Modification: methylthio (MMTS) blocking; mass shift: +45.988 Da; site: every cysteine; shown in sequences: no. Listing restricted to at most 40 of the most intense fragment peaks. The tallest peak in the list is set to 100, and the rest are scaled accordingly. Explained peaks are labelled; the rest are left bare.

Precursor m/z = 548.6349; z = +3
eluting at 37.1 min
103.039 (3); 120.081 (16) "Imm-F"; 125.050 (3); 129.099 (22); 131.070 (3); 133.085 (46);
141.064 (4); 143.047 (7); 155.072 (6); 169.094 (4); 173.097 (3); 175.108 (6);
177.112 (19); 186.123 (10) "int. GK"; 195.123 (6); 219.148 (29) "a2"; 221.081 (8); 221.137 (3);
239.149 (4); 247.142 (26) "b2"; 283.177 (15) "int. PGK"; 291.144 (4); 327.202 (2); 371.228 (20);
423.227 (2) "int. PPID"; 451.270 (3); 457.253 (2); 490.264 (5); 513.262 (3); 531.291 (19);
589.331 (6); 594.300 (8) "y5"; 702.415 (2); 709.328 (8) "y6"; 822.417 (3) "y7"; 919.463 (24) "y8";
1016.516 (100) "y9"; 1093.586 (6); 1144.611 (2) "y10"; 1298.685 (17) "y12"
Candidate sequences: {"VFVPGKPPIDYQGAR": "99%"}
Molecular formula: C77H118N20O20 | Calculated mass: 1642.8831 Da | Matched intensity: 54% | Precursor neutral mass: 1642.883 Da

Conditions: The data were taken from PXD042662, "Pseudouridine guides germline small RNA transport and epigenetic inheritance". The sample was prepared from Arabidopsis thaliana. Protease used: trypsin. The spectra were recorded on Orbitrap Exploris 480.